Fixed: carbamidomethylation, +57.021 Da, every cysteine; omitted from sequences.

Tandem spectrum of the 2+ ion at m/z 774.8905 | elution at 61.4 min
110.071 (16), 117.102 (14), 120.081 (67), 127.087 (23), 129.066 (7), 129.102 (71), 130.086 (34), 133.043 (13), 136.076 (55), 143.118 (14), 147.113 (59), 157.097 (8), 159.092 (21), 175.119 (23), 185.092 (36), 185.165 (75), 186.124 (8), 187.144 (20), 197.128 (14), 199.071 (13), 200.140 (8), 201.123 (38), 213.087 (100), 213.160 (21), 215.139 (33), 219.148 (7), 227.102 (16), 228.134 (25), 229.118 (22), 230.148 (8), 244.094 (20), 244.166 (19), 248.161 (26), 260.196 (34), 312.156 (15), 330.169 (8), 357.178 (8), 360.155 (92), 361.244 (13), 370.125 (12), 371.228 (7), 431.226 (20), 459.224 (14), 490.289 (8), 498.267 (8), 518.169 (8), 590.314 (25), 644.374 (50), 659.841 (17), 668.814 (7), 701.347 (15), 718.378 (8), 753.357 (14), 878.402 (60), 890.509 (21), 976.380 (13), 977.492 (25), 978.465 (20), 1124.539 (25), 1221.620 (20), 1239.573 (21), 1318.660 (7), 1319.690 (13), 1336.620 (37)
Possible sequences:
  VIPDFVCQGGDITK - confident, 99%
Modifications: only the fixed ones; Elemental formula: C68H109N17O22S; Theoretical neutral mass: 1547.7654 Da; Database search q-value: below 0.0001; Protein: E3 SUMO-protein ligase RanBP2 (RANBP2, P49792); Location: 3116-3129; Protein's organism: Homo sapiens; Precursor neutral mass: 1547.766 Da; Stretches of unproven order: V1-I2, F5-V6, G9-D11
Peaks accounted for: imm(F) 120.08; y1-H2O 129.10; y1-NH3 130.09; imm(C(cam)) 133.04; y1 147.11; a2 185.17; b2 213.16; y2-H2O 230.15; y2 248.16; int. PDF 360.16; y3 361.24; int. PDFV 459.22; y6 590.31; y12++ 668.81; y7-NH3 701.35; y7 718.38; y8 878.40; y10 1124.54; y11 1239.57; y12 1336.62

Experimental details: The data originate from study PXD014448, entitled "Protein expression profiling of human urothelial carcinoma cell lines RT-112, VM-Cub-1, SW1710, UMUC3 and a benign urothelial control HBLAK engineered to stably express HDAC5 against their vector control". The sample is from Homo sapiens. Recorded for this sample: strain: RT-112; material: cultured cells; genotype: HDAC5 overexpression (lentiviral); health: urothelial carcinoma; medium: DMEM GlutaMAX with 10% fetal calf serum. Cleavage enzyme: trypsin. Which instrument and fragmentation? Q Exactive and HCD.